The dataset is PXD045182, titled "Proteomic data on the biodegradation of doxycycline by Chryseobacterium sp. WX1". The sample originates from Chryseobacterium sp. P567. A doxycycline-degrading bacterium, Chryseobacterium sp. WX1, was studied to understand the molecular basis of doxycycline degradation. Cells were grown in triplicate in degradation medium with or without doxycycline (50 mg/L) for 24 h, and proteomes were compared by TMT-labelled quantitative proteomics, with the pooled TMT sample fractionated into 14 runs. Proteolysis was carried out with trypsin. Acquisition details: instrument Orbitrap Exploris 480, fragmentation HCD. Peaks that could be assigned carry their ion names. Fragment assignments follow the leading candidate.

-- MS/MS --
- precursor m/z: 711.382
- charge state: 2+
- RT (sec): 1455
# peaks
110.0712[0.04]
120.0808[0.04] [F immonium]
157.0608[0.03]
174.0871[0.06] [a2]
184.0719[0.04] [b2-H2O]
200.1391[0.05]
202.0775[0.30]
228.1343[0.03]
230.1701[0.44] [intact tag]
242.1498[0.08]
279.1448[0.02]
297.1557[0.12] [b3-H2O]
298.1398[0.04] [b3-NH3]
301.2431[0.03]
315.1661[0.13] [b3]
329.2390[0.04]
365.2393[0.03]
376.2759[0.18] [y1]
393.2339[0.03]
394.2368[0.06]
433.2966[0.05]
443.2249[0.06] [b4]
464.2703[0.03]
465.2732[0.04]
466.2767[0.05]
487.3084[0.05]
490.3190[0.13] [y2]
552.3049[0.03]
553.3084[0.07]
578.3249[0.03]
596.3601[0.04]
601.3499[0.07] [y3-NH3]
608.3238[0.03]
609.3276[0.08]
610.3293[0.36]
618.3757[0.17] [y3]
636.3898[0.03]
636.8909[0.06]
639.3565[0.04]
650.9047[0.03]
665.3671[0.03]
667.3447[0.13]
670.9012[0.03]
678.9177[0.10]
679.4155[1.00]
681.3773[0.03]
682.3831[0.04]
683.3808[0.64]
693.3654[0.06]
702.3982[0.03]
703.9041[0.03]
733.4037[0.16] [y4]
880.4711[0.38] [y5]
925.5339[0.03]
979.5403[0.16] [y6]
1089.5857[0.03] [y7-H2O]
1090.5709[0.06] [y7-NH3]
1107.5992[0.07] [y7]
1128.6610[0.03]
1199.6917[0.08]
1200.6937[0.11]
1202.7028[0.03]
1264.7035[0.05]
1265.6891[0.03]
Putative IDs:
1) NSIQVFDQNK(tmt) [firm]
Elemental formula: C59[13C]4H101N16[15N]O20 | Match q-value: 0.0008 | Measured neutral mass: 1420.749 Da | Residues whose order the peaks leave open: N1-I3